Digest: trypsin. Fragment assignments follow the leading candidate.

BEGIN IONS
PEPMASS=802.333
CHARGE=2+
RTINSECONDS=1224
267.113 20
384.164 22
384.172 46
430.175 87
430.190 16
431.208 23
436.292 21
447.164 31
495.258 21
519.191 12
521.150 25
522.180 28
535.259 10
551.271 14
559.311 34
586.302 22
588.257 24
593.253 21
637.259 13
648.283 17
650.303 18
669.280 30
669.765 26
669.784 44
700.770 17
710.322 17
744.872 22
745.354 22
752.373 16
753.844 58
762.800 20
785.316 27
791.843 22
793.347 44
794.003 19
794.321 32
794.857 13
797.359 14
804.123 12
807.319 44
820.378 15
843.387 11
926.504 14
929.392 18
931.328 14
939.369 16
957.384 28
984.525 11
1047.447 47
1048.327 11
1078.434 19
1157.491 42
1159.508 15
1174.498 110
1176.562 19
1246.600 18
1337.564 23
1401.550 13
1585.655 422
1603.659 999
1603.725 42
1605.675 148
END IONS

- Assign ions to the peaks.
  447.164	y3
807.319	y6
1174.498	y10
1337.564	y11
669.280	y11++
267.113	b2
430.175	b3
797.359	b7
957.384	b8
1157.491	b10
700.770	b11++
939.369	b8-H2O
929.392	a8
1603.659	p
669.784	y11++ isotope

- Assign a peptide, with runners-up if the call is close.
  1. EHYPNGVC(+57.02)TVY(+79.97)GK 99%

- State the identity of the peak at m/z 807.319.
  Ion y6 is the peak at m/z 807.319: the last 6 residues (CTVYGK), charge 1+.

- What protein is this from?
  F-actin-capping protein subunit alpha-2 (CAPZA2, P47755), residues 134 to 146.

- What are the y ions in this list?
  y3, y6, y10 and y11.

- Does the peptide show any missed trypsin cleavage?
  It has none.